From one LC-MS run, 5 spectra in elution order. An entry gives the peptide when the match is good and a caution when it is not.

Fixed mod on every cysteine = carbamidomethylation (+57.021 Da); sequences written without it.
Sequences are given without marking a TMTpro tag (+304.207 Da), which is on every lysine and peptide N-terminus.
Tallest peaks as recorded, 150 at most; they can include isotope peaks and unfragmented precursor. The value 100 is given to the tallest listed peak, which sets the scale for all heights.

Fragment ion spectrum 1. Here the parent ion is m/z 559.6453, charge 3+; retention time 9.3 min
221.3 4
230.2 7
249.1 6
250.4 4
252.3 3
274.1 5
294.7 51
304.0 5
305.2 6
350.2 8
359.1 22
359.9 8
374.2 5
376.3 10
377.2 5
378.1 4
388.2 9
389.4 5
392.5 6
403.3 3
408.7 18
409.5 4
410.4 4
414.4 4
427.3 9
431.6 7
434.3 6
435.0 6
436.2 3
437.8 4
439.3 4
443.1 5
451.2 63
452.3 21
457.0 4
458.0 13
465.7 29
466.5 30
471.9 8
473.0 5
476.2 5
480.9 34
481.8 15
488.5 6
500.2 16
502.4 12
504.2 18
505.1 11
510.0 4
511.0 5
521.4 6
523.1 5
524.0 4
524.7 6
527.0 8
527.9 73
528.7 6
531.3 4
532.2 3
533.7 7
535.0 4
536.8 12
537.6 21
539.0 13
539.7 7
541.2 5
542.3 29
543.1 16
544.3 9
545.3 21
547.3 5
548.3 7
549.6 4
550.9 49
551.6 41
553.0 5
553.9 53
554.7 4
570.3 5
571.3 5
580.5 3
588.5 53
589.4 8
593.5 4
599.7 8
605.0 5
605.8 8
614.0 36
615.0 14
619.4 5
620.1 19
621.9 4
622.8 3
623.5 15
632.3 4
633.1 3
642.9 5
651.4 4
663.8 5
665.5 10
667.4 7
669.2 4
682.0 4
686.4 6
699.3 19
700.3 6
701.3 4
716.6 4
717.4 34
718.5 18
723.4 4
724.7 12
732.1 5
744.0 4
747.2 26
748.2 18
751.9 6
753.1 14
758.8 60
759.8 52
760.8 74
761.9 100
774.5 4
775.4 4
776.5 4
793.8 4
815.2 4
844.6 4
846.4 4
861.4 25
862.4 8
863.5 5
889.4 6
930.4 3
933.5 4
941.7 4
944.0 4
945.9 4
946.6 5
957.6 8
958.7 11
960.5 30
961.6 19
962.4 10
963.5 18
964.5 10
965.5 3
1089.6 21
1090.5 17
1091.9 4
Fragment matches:
y1 +K 451.2
y2 +H 588.5
y2(2+) 294.7
y3 +E 717.4
y4(2+) +V 408.7
y5(2+) +N 465.7
b1 +A 376.3
b2 +Q 504.2
b3 +Q 632.3
b5 +N[+0.9840]N 861.4
b6 +V 960.5
b6(2+) 480.9
b7 +E 1089.6
b7(2+) 545.3
b8(2+) +H 614.0
prec-H2O(3+) 553.9
y1 M+1 452.3
y2 M+1 589.4
y3 M+1 718.5
b5 M+1 862.4
b6 M+1 961.6
b7 M+1 1090.5
Best hit: AQQN[+0.9840]NVEHK (prob. 85%); or AQQ[+0.9840]NNVEHK (prob. 10%)
Explained intensity: 31%
Bonds covered: 8 of 8
Species: Mus musculus

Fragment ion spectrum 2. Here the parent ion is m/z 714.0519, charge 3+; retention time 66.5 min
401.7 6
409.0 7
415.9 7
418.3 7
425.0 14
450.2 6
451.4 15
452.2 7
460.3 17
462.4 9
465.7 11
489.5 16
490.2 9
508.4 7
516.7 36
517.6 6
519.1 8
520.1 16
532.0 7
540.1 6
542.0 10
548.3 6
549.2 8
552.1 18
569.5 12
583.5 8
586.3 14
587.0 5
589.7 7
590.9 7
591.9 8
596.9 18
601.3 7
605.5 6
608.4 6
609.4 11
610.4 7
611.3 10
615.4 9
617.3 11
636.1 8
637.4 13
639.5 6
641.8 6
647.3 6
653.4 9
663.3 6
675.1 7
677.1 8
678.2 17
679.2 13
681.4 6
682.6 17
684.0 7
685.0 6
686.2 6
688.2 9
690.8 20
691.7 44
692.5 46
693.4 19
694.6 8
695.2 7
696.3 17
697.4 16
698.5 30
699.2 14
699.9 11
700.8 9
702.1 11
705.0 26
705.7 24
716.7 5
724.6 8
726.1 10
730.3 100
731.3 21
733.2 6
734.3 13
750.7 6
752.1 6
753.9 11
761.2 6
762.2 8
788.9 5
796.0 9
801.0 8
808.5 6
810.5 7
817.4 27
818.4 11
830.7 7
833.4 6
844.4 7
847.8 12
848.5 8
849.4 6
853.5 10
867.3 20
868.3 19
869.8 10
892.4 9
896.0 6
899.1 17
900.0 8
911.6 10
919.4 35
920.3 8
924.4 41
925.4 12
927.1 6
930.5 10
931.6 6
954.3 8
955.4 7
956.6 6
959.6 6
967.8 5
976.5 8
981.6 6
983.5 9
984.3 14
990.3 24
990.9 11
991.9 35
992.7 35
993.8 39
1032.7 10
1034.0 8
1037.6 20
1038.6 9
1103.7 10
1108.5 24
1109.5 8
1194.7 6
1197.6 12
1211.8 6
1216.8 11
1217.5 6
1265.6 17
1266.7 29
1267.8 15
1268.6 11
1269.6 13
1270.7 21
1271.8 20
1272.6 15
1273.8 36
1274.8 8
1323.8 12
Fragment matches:
y8 730.3
y9 +H 867.3
y10 +G 924.4
y11 +L 1037.6
y12 +A 1108.5
y13(2+) +I 611.3
b4 734.3
b6 +GG 848.5
b7 +A 919.4
b8 +I 1032.7
b8(2+) 516.7
b11 +ALG 1273.8
b11(2+) 637.4
b17(2+) 911.6
b19(2+) +GS 983.5
b3-H2O 601.3
y6 or b2 520.1
y8 M+1 731.3
b7 M+1 920.3
y10 M+1 925.4
y11 M+1 1038.6
y12 M+1 1109.5
b11 M+1 1274.8
Best hit: TNVS[+27.9949]GGAIALGHPLGGSGSR (prob. 45%); or T[+27.9949]NVSGGAIALGHPLGGSGSR (prob. 40%); or something else (prob. 15%)
Species: Mus musculus

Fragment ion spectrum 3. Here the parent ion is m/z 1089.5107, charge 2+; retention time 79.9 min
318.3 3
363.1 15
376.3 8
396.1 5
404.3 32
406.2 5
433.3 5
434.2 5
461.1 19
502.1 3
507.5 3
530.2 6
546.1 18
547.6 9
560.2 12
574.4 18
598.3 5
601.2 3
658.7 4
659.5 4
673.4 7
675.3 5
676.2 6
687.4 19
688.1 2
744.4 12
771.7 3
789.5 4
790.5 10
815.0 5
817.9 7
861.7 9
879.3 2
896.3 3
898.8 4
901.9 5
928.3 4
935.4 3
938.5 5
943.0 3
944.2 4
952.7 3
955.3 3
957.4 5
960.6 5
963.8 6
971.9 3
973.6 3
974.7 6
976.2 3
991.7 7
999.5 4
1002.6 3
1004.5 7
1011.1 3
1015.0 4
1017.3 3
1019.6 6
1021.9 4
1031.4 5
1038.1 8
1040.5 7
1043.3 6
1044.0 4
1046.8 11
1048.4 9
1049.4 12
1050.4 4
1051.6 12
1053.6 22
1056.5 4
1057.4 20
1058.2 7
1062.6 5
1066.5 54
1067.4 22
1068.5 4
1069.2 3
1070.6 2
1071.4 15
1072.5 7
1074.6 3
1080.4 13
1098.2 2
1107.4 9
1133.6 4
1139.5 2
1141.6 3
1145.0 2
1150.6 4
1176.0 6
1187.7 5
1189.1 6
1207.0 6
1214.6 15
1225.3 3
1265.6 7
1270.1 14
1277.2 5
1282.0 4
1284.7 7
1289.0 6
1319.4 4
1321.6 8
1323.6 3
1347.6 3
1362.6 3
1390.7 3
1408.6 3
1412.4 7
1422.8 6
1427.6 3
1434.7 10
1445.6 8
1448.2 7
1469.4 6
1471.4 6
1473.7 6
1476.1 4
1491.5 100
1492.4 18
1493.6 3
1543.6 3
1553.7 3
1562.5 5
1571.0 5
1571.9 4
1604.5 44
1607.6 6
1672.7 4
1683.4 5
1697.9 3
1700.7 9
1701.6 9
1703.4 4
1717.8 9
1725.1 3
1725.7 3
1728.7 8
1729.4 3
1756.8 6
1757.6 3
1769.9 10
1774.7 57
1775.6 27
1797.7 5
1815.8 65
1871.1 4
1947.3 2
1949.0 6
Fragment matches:
y3 +MGR 363.1
y8 944.2
y11 +CTN 1319.4
y12 +S[+27.9949] 1434.7
y13 +G 1491.5
y14 +I 1604.5
y15 +L 1717.8
y16 +G 1774.7
b1 +V 404.3
b3 +GL 574.4
b4 +I 687.4
b5 +G 744.4
b7 +S[+27.9949]C 1019.6
b10 +TNS 1321.6
b11 +S 1408.6
b13 +YE 1700.7
b14 +D 1815.8
b11-H2O 1390.7
b12-H2O 1553.7
b14-H2O 1797.7
a1 376.3
a2 433.3
a3 546.1
b2 or y4-NH3 461.1
prec-H2O(2+) 1080.4
y13 M+1 1492.4
b13 M+1 1701.6
y16 M+1 1775.6
Best hit: VGLIGS[+27.9949]CTNSSYEDMGR (prob. 50%); or VGLIGSCT[+27.9949]NSSYEDMGR (prob. 35%); or VGLIGSCTNS[+27.9949]SYEDMGR (prob. 5%)
Species: Mus musculus

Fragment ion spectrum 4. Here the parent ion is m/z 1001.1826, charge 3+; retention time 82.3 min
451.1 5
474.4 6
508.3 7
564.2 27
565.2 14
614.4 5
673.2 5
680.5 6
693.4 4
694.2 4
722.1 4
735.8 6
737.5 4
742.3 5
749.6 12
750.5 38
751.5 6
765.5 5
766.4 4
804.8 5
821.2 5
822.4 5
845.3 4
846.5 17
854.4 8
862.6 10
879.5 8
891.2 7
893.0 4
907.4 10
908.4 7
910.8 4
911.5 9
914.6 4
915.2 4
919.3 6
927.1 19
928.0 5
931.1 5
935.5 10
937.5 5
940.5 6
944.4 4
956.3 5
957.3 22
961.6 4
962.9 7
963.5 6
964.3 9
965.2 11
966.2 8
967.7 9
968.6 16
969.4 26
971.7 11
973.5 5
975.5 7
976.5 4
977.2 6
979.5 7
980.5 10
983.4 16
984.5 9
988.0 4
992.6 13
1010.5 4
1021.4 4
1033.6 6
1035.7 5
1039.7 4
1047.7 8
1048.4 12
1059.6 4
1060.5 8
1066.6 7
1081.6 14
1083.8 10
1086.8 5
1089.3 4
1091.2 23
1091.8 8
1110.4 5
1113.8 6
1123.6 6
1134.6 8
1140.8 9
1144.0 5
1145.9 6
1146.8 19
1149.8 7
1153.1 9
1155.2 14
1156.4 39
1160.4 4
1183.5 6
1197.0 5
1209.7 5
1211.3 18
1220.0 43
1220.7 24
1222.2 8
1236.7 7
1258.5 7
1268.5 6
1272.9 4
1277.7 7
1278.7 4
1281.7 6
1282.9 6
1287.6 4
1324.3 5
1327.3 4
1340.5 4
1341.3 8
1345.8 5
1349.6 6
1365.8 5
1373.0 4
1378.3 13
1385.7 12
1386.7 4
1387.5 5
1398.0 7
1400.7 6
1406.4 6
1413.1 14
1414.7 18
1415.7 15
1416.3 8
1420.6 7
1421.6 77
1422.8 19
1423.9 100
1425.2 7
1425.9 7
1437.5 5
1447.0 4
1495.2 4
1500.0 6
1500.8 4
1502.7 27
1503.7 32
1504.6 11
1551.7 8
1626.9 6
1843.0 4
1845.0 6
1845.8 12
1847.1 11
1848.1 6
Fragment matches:
y4 564.2
y7 +TLE 907.4
y10 +EQL 1277.7
y12 +PQ 1502.7
y14(2+) +MK 1033.6
b4 822.4
b7(2+) +NMK 750.5
b12(2+) 1048.4
b15(2+) +TLE 1220.0
y15-H2O(2+) 1081.6
b9-NH3(2+) or b9-H2O(2+) 854.4
y16(2+) or b14(2+) 1155.2
y7 M+1 908.4
y10 M+1 1278.7
Best hit: MQ[+0.9840]QENMKPQEQLTLEPYER (prob. 75%); or MQQENMKPQEQLTLEPYER at M+1 (prob. 5%); or something else (prob. 20%)
Species: Mus musculus

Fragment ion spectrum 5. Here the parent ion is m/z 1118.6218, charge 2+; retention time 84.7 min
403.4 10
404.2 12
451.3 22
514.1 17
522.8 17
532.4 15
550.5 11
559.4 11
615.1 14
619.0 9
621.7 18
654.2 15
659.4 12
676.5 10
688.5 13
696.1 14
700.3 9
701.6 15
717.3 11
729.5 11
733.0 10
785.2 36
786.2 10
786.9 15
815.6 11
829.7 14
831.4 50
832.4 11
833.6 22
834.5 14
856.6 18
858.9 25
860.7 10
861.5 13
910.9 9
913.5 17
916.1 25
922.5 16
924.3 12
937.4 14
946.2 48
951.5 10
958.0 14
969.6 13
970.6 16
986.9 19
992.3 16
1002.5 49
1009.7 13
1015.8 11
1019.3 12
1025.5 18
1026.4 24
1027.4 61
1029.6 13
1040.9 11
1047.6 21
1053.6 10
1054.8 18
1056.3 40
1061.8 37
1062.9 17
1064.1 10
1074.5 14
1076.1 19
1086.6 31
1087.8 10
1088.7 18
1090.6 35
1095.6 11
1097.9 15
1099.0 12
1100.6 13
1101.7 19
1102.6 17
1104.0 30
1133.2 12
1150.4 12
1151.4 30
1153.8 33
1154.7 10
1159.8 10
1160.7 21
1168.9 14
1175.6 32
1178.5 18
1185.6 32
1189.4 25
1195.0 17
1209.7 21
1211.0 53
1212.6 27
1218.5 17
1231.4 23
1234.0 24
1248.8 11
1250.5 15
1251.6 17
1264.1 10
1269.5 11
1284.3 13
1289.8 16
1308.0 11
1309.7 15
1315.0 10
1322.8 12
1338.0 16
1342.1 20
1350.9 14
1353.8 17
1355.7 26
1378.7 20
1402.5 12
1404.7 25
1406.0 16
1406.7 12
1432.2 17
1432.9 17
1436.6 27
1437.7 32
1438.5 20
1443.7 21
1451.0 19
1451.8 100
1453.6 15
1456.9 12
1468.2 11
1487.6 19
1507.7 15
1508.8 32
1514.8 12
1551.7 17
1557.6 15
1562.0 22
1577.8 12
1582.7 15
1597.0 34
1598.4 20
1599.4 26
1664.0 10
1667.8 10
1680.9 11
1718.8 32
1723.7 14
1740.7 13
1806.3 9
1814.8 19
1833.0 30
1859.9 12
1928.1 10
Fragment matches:
y8 831.4
y10 +GH 1025.5
y12 +AL 1209.7
y13 +I 1322.8
y16 +GGA 1507.7
b5 785.2
b7 +GA 913.5
b9 +IA 1097.9
b12 +LGH 1404.7
b8-NH3 1009.7
b14-H2O 1597.0
y4 or b1 404.2
b5 M+1 786.2
y8 M+1 832.4
b9 M+1 1099.0
Best hit: VNPLGGAIALGHPLGCTGAR at M+1 (prob. 99%)
Explained intensity: 11%
Bonds covered: 7 of 19
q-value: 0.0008

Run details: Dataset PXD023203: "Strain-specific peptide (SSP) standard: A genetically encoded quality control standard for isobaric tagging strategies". The specimen is from Mus musculus. Mouse liver proteins digested with trypsin, peptides labelled with TMTpro 16-plex, pooled 1:1 across channels, C18 SPE; Orbitrap Eclipse LC-MS with hrMS2, SPS-MS3 or RTS-MS3 acquisition, with or without FAIMS. Sample details: material: liver; mixed channels: liver from 8 mouse strains (129S1/SvImJ, A/J, C57BL/6J, CAST/EiJ, NOD/ShiLtJ, NZO/HlLtJ, PWK/PhJ, WSB/EiJ). The protease here was trypsin. MS/MS on Orbitrap Eclipse, fragmentation by CID. Low-resolution MS/MS; allow 0.5 m/z on fragment masses.